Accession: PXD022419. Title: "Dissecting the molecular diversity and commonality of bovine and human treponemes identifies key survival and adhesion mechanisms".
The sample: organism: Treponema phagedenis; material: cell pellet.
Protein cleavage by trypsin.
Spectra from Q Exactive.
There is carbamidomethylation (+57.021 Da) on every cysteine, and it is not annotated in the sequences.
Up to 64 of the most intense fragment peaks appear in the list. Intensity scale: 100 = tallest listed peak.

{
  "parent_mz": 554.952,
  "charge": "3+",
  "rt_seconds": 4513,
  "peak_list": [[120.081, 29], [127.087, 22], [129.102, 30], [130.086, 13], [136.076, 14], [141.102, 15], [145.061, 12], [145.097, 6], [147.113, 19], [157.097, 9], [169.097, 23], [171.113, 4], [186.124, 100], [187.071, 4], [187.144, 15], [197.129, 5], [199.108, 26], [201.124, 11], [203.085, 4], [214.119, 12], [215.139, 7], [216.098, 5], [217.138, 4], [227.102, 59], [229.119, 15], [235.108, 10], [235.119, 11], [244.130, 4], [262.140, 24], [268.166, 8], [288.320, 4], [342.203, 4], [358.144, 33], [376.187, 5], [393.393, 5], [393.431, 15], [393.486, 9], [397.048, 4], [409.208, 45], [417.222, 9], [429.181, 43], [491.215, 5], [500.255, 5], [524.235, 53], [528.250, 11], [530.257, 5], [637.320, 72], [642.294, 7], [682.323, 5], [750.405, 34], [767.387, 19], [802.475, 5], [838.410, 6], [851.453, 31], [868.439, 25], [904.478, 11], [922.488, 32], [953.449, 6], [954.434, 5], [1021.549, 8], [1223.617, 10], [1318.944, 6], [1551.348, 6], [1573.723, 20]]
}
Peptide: NVPEMAVATLIDFDK - 0.99
Modified residues: none
Elemental formula: C74H119N17O24S
Theoretical neutral mass: 1661.8335 Da
Cleavages seen: 10 of 14
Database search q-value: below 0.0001
Protein: Flagellar motor switch protein FliN (fliN, A0A0B7H0B5)
Precursor neutral mass: 1661.834 Da
Order not shown by the fragments: N1-V2, P3-A6
Ions assigned:
mz,ion
120.081,imm(F)
129.102,y1-H2O
130.086,y1-NH3
147.113,y1
171.113,internal AV
186.124,a2
187.144,internal TL-CO
197.129,internal VP
199.108,internal PE-CO
201.124,internal ID-CO
203.085,internal MA
214.119,b2
215.139,internal TL
227.102,internal PE
229.119,internal ID
244.130,y2-H2O
262.140,y2
342.203,internal LID
358.144,internal PEM
376.187,internal IDF
409.208,y3
417.222,y7-H2O²⁺
429.181,internal PEMA
491.215,internal IDFD
524.235,y4
528.250,internal PEMAV
637.320,y5
642.294,b6
750.405,y6
851.453,y7
904.478,y8-H2O
922.488,y8
1021.549,y9